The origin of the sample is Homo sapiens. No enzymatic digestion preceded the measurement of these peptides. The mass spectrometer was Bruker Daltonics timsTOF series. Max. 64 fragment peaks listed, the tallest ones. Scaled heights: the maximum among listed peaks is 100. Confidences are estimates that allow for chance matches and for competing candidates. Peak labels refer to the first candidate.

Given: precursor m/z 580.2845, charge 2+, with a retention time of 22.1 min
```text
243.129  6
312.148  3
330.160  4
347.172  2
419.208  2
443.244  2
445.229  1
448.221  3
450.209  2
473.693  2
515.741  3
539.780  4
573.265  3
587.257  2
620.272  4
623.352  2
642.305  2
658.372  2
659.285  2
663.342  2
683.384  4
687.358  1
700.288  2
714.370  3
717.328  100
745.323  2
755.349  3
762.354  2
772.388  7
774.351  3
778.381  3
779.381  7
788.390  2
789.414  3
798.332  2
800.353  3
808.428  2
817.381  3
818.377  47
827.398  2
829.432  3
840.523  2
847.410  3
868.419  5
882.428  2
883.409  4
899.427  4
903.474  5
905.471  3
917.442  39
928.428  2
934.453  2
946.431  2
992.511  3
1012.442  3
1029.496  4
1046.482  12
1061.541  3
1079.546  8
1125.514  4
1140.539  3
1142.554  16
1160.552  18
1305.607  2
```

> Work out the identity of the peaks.
y6 at 717.33 | y7 at 818.38 | y8 at 917.44 | y9 at 1046.48 | b2 at 243.13 | b8 at 868.42 | y8-H2O at 899.43 | int. EVT at 330.16 | y5 at 620.27 | int. EVT-H2O at 312.15 | y3 at 448.22 | y7-H2O at 800.35 | y6-NH3 at 700.29 | b4 at 443.24 | y8-H2O++ at 450.21

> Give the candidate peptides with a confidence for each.
#1 IEVTPGDRSW	0.99